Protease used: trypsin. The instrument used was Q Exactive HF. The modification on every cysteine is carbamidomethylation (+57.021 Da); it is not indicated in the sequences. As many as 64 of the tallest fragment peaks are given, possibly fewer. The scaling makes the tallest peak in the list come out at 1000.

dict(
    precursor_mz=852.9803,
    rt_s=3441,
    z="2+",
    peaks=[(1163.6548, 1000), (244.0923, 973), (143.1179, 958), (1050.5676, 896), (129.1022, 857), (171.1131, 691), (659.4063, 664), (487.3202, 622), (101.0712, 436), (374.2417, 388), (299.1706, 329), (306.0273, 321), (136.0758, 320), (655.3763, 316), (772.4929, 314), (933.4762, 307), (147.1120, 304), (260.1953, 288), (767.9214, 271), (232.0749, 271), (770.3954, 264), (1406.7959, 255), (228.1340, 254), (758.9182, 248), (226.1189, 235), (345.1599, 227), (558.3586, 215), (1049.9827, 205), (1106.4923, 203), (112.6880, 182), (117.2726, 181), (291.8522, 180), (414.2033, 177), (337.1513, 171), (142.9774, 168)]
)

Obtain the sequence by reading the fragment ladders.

Precursor: m/z 852.9803; charge: 2+; neutral mass: 1703.946 Da.

From a start of water plus a proton (19.018), the y ions read from the C-terminal end:
y1 147.1120: +128.0942 = K
y2 260.1953: +113.0833 = L/I
y3 374.2417: +114.0464 = N
y4 487.3202: +113.0785 = L/I
y5 558.3586: +71.0384 = A
y6 659.4063: +101.0477 = T
y7 772.4929: +113.0866 = L/I
y9 1050.5676: +278.0747 = tentatively D + Y, or M + M(+15.99), order unknown
y10 1163.6548: +113.0872 = L/I
y12 1406.7959: +243.1411 = tentatively D + K, or R + S, order unknown
Taking the last y ion from MH+ leaves 298.16 = unidentified residues

For the b series, read from the N-terminus and start from a proton (1.007):
b2 171.1131: +170.1058 = tentatively A + V, or G + L/I, order unknown
b3 299.1706: +128.0575 = Q
b4 414.2033: +115.0327 = D
b6 655.3763: +241.1730 = tentatively K + L/I, order unknown
b7 770.3954: +115.0191 = D
b8 933.4762: +163.0808 = Y

Given the precursor mass, the b ion at 414.2033 and the y ion at 1163.6548 break bonds that are 128.10 apart: K

So far the sequence reads <gap 170.1058>QDKLDYLTALNLK, with masses in place of the unread parts. I and L are not distinguished.

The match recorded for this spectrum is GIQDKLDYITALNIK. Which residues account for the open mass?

GI accounts for the 170.1058 gap (calc. 170.106).
Total: 1703.946 Da calculated, 1703.946 Da from the precursor.

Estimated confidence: almost certain, 99%
Ion assignments: {"y10": 1163.65, "int. QD": 244.09, "a2": 143.12, "y9": 1050.57, "y1-H2O": 129.10, "b2": 171.11, "y6": 659.41, "y4": 487.32, "immonium Q": 101.07, "y3": 374.24, "b3": 299.17, "immonium Y": 136.08, "b6": 655.38, "y7": 772.49, "b8": 933.48, "y1": 147.11, "y2": 260.20, "y13^2+": 767.92, "b7": 770.40, "y12": 1406.80, "int. LN": 228.13, "y13-H2O^2+": 758.92, "y5": 558.36, "b4": 414.20}